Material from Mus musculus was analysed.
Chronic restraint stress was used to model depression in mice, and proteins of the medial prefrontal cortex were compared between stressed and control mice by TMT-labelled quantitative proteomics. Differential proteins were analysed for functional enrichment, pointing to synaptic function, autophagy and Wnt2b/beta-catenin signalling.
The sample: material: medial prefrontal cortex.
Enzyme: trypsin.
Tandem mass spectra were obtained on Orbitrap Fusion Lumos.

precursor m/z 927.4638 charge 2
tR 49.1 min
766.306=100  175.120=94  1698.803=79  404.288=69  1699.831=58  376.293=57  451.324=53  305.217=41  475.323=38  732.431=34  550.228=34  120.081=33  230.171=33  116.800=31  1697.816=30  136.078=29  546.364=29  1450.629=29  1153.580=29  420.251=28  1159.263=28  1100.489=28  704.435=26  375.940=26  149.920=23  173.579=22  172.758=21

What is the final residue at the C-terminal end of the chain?
Arginine [R].

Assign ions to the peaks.
y6 = 766.31, y1 = 175.12, b1 = 404.29, a1 = 376.29, whole tag = 305.22, b2 = 475.32, b4 = 732.43, y4 = 550.23, b3 = 546.36, y12 = 1450.63

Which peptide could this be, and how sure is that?
[TMTpro]-VAAWLQDSEEMDR
Estimated probability: 0.90

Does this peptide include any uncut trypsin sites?
No missed sites.

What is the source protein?
Oxysterol-binding protein-related protein 6 (Osbpl6, Q8BXR9), residues 248 to 260.

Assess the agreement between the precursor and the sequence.
We calculate m/z 927.4548, so the error is +9.7 ppm.

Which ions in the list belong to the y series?
y1, y4, y6 and y12.